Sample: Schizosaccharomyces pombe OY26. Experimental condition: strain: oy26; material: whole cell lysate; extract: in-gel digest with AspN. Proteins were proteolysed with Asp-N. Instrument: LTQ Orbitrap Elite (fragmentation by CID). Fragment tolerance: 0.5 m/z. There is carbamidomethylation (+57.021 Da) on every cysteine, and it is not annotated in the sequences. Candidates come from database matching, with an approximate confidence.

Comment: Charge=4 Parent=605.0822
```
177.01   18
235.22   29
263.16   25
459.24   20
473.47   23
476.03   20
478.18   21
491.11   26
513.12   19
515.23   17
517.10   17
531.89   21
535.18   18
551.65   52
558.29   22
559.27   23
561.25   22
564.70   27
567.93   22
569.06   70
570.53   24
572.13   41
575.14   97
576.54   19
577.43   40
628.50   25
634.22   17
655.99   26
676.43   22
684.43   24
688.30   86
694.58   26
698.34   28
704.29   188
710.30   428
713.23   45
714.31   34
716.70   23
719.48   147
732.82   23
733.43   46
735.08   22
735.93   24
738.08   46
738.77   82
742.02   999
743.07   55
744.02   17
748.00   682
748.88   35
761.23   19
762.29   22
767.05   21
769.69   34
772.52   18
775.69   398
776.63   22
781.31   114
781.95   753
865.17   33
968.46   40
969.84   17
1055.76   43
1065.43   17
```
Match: DFSAHIPSIPKILELDHLTITG (probable)
Modifications: none; Elemental formula: C111H177N27O33; Explained intensity: 43%; Cleavages seen: 5 of 21; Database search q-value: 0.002
Fragment annotation: a2 at 235.22; b2 at 263.16; b5 at 558.29; b19-H2O+++ at 704.29; b13++ or b19+++ at 710.30; y20+++ at 719.48; b20+++ at 748.00; y14++ at 781.95; b9 at 968.46